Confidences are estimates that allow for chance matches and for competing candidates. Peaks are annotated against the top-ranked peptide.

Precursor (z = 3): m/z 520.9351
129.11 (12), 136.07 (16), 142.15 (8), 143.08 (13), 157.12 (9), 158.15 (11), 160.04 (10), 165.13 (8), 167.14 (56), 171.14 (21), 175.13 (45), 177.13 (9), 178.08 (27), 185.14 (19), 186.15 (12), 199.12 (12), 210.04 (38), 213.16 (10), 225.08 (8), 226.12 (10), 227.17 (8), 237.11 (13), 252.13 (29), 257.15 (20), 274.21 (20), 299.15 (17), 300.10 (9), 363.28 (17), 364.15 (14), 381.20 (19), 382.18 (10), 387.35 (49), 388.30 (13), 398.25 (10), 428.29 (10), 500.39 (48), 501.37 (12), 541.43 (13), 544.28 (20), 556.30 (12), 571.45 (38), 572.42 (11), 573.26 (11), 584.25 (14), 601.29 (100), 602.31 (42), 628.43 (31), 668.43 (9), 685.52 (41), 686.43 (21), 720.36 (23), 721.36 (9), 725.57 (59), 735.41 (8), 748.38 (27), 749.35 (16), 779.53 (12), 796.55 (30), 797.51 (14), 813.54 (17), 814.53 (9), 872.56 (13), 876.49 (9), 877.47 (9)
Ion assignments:
* 136.07 = imm Y
* 157.12 = y1-H2O
* 158.15 = y1-NH3
* 167.14 = a1
* 175.13 = y1
* 252.13 = b2
* 274.21 = y2
* 381.20 = b3
* 387.35 = y3
* 388.30 = y3 isotope
* 500.39 = y4
* 501.37 = y4 isotope
* 544.28 = b4
* 571.45 = y5
* 572.42 = y5 isotope
* 601.29 = b5
* 602.31 = b5 isotope
* 685.52 = y6
* 686.43 = y6 isotope
* 748.38 = b6
* 749.35 = b6 isotope
* 813.54 = y7
* 814.53 = y7 isotope
* 876.49 = b7
Proposed sequence: H[Carbamidomethyl]GEYGFQNALIVR 45%; alternatively [Carbamidomethyl]-HGEYGFQNALIVR 25%
The fragments leave the site open.
Observed mass: 1559.783 Da

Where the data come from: The protease used was trypsin. Fragmentation used: HCD. Low-resolution MS/MS; allow 0.5 m/z on fragment masses.